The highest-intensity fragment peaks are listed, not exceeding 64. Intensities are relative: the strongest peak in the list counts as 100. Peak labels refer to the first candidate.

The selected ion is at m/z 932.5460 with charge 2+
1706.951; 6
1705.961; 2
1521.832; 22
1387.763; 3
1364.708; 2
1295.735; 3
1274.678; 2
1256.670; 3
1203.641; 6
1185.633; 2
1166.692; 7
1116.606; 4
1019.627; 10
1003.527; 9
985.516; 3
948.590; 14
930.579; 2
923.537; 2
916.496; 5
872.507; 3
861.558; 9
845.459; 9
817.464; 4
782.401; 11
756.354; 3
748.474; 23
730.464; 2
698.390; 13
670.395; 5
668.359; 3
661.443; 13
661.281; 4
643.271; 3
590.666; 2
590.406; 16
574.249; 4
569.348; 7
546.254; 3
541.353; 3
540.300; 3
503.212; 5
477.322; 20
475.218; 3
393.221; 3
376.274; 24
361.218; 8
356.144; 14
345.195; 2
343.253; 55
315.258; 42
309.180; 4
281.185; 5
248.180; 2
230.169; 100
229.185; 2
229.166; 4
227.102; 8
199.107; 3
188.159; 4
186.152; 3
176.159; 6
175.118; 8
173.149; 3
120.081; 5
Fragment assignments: 120.081: Imm-F, 199.107: int(PE-CO), 227.102: int(PE), 230.169: intact tag, 315.258: a(1), 343.253: b(1), 356.144: int(PEE), 376.274: y(1), 477.322: y(2), 503.212: int(PEEF), 541.353: a(3), 569.348: b(3), 574.249: int(PEEFA), 590.406: y(3), 661.281: int(PEEFAS), 661.443: y(4), 670.395: a(4), 698.390: b(4), 730.464: y(5)-H2O, 748.474: y(5), 817.464: a(5), 845.459: b(5), 861.558: y(6), 916.496: b(6), 923.537: prec-H2O 2+, 930.579: y(7)-H2O, 948.590: y(7), 985.516: b(7)-H2O, 1003.527: b(7), 1019.627: y(8), 1116.606: b(8), 1166.692: y(9), 1185.633: b(9)-H2O, 1203.641: b(9), 1256.670: b(10)-H2O, 1274.678: b(10), 1295.735: y(10), 1387.763: b(11), 1521.832: y(12)
Leading candidate: [TMT6plex]-LPEEFASLSALTK[TMT6plex] [secure, 99%]
Chemical formula: C80[13C]8H144N16[15N]2O25 | Precursor error: +0.8 ppm | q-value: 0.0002 | From protein: FI16115p1 (Sclp, H0RNK3) | Residues: 155-167

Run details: Source species: Drosophila melanogaster. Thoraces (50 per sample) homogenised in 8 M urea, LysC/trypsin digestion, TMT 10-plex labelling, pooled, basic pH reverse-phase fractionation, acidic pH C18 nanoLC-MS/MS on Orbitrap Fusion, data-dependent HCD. The sample: run type: fraction series; strain: w1118; material: thorax (skeletal muscle), male; mixed conditions: age 1 week and 8 weeks; fraction: 2. Proteins were subjected to digestion with trypsin. Instrument: Orbitrap Fusion; fragmentation: HCD.